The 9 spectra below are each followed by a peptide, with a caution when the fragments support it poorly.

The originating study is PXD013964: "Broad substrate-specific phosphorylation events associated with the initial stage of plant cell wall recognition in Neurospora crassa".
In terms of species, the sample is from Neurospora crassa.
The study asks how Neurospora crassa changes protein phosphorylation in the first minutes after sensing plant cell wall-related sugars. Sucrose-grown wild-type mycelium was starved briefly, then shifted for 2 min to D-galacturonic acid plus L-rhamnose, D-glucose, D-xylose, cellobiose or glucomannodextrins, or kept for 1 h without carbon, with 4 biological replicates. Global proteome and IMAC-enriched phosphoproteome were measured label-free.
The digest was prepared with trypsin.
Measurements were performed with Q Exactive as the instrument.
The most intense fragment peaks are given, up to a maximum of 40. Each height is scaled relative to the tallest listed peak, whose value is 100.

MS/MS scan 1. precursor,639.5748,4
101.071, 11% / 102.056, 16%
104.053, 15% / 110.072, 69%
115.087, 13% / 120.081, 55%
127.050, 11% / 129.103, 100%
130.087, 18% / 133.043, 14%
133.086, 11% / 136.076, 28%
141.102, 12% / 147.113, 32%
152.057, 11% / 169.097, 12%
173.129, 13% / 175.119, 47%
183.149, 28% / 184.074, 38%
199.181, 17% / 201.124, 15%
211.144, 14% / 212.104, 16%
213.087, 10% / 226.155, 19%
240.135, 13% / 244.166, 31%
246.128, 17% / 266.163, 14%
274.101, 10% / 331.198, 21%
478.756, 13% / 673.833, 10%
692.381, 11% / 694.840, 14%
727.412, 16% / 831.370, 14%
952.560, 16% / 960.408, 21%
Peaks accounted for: [(147.113, "y1 +K"), (244.166, "y2 +P"), (331.198, "y3 +S"), (274.101, "b3 +GDT"), (129.103, "y1-H2O"), (130.087, "y1-NH3"), (226.155, "y2-H2O"), (692.381, "y13-H3PO4++"), (101.071, "Imm-Q"), (102.056, "Imm-E"), (110.072, "Imm-H")]
Candidates:
1) GDTIHKPDPLSLEKADT(+79.97)QVVSPK - 0.30
2) GDTIHKPDPLS(+79.97)LEKADTQVVSPK - 0.20
3) GDTIHKPDPLSLEKADTQVVS(+79.97)PK - 0.10
Localization is not certain.
Neutral mass: 2554.270 Da

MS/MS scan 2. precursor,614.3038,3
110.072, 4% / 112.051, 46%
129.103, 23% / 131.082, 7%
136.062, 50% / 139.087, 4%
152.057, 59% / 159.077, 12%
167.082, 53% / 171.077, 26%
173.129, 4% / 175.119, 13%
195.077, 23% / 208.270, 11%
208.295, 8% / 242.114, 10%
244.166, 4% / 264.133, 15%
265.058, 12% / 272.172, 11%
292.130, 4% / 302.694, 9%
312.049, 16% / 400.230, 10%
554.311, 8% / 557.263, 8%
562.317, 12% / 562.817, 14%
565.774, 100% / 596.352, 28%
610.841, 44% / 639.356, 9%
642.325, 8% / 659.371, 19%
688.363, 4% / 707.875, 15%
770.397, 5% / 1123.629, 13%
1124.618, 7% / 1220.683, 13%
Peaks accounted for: [(175.119, "y1 +R"), (400.230, "y3 +PQ"), (596.352, "y5 +PV"), (1123.629, "y11"), (562.317, "y11++"), (1220.683, "y12 +P"), (610.841, "y12++"), (659.371, "y13++ +P"), (171.077, "b2-H3PO4"), (242.114, "b3-H3PO4"), (562.817, "y11++ isotope")]
Candidates:
1) S(+79.97)TAPSPPPSAGSKPVPQR - 0.45
2) ST(+79.97)APSPPPSAGSKPVPQR - 0.25
3) STAPS(+79.97)PPPSAGSKPVPQR - 0.20
Localization is not certain.
Protein's organism: Neurospora crassa
Neutral mass: 1839.890 Da

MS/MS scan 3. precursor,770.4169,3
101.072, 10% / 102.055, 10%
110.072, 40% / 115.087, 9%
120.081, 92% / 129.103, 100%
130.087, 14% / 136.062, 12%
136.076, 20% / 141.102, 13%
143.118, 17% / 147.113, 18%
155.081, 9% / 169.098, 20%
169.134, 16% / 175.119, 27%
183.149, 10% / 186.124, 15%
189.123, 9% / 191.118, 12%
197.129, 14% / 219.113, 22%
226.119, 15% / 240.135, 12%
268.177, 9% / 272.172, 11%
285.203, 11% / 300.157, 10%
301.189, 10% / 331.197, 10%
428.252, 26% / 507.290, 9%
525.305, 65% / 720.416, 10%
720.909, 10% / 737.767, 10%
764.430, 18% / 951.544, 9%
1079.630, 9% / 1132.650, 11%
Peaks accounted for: [(147.113, "y1 +K"), (331.197, "y3 +PS"), (428.252, "y4 +P"), (525.305, "y5 +P"), (764.430, "y8 +PAA"), (1132.650, "y12"), (285.203, "b2 +KR"), (129.103, "y1-H2O"), (130.087, "y1-NH3"), (507.290, "y5-H2O"), (268.177, "b2-NH3"), (951.544, "b9-H3PO4"), (1079.630, "b10-H3PO4"), (737.767, "precursor-H3PO4+++"), (240.135, "int APA")]
Candidates:
1) KRPS(+79.97)TATLNKPVTAPAAPPPSK - 0.45
2) KRPST(+79.97)ATLNKPVTAPAAPPPSK - 0.25
3) KRPSTAT(+79.97)LNKPVTAPAAPPPSK - 0.20
Localization is not certain.
Protein's organism: Neurospora crassa
Neutral mass: 2308.229 Da

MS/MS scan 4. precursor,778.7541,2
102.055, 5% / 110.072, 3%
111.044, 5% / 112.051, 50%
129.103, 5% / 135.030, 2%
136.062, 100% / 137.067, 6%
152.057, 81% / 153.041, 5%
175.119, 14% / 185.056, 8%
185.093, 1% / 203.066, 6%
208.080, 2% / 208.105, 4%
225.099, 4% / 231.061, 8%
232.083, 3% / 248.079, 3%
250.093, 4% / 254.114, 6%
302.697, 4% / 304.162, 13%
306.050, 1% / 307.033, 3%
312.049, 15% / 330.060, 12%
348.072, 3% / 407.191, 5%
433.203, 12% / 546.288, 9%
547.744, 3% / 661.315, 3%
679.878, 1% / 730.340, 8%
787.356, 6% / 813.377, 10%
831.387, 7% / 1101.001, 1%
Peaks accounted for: [(175.119, "y1 +R"), (304.162, "y2 +E"), (433.203, "y3 +E"), (102.055, "Imm-E")]
Candidates:
1) S(+79.97)ESES(+79.97)VSEEEER - 0.40
2) S(+79.97)ESESVS(+79.97)EEEER - 0.30
3) SES(+79.97)ESVS(+79.97)EEEER - 0.05
4) SES(+79.97)ES(+79.97)VSEEEER - 0.05
Localization is not certain.
Neutral mass: 1555.494 Da

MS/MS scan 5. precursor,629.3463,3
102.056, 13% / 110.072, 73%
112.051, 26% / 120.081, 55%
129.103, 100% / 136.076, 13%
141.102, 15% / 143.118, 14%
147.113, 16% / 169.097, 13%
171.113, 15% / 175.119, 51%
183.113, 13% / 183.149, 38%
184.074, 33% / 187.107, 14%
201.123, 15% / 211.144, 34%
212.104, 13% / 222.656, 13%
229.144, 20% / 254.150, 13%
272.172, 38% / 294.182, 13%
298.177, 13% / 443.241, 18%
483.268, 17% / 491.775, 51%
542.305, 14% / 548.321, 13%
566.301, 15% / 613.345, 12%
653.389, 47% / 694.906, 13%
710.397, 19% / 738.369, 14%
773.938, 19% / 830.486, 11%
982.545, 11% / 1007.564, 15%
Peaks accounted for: [(175.119, "y1 +R"), (222.656, "y3++ +LR"), (982.545, "y8"), (491.775, "y8++"), (548.321, "y9++ +L"), (653.389, "y11++ +PI"), (542.305, "y4-NH3"), (483.268, "y8-NH3++"), (694.906, "y12-H3PO4++"), (773.938, "y14-H3PO4++"), (830.486, "y15-H3PO4++")]
Candidates:
1) KLSAT(+79.97)PILPPQTDLRR - 0.90
2) KLS(+79.97)ATPILPPQTDLRR - 0.05
Localization is not certain.
Protein's organism: Neurospora crassa
Neutral mass: 1885.017 Da
Order not shown by the fragments: K1-T5, P6-I7, P9-D13, L14-R15

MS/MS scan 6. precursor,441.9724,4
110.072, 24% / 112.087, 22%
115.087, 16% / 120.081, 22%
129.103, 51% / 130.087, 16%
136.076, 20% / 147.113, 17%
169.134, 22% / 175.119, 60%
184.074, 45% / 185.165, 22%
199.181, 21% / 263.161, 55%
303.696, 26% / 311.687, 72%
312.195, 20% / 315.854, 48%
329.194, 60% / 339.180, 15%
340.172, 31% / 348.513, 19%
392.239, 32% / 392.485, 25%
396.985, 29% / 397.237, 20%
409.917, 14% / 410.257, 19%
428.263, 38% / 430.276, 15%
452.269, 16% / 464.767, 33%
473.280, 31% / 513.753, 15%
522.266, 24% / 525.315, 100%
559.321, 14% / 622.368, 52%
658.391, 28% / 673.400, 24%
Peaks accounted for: none made
Candidates: no peptide assigned
Neutral mass: 1763.860 Da

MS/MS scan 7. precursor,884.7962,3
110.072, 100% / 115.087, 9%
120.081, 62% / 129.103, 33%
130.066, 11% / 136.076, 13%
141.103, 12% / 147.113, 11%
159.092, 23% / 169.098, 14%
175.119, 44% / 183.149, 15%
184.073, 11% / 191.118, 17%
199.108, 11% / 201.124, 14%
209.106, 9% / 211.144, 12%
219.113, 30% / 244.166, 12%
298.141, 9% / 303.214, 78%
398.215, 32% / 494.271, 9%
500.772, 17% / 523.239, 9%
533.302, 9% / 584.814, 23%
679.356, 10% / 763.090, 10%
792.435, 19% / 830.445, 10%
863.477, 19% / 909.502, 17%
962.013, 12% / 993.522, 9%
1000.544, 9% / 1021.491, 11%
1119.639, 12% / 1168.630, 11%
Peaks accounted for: none made
Candidates: no confident match
Neutral mass: 2651.367 Da

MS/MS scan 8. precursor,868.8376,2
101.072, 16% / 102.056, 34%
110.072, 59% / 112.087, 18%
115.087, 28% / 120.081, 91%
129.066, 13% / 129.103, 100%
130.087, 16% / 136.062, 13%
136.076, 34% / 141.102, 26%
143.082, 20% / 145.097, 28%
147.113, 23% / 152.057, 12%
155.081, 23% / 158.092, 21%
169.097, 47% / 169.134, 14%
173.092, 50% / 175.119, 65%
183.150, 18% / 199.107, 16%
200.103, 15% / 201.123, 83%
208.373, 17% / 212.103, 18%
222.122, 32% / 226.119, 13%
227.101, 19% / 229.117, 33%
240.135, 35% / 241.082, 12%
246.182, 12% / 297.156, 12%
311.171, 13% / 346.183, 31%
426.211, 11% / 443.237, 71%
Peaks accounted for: none made
Candidates: unidentified
Neutral mass: 1735.661 Da

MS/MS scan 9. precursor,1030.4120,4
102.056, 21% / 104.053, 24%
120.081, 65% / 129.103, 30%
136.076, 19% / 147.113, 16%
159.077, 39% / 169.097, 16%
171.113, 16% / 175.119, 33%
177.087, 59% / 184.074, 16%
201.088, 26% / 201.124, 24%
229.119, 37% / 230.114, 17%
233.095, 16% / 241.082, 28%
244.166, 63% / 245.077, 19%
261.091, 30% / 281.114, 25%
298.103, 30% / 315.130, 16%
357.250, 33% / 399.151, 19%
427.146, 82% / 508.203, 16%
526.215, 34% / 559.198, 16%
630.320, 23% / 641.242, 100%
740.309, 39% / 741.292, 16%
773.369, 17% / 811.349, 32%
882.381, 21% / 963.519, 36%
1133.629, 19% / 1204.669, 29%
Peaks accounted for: none made
Candidates: no reliable match
Neutral mass: 4117.619 Da